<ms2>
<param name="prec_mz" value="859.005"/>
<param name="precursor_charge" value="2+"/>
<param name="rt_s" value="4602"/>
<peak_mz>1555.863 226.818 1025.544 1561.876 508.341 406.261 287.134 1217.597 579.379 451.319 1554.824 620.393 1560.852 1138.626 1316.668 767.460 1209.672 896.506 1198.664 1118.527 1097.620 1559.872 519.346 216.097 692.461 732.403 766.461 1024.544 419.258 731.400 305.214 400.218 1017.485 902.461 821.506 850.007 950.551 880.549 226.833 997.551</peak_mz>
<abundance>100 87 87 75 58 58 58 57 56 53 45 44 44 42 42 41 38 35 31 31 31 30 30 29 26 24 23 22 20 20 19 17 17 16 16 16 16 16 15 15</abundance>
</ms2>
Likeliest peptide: [TMTpro]-TITFEEIAGK[TMTpro]
P(correct): 0.99
Modified residues: a TMTpro tag on the N-terminus and a TMTpro tag on K10 | Calculated mass: 1715.9955 Da | Intensity explained: 47%
Assigned peaks:
- intact tag, 305.21
- b1, 406.26
- y1, 451.32
- y2, 508.34
- b2, 519.35
- y3, 579.38
- b3, 620.39
- y4, 692.46
- b4, 767.46
- y5, 821.51
- prec-H2O^2, 850.01
- b5, 896.51
- y6, 950.55
- a6, 997.55
- b6, 1025.54
- y7, 1097.62
- b7, 1138.63
- y8, 1198.66
- b8, 1209.67

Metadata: Digestion of the proteins employed trypsin. Instrument | Orbitrap Fusion Lumos.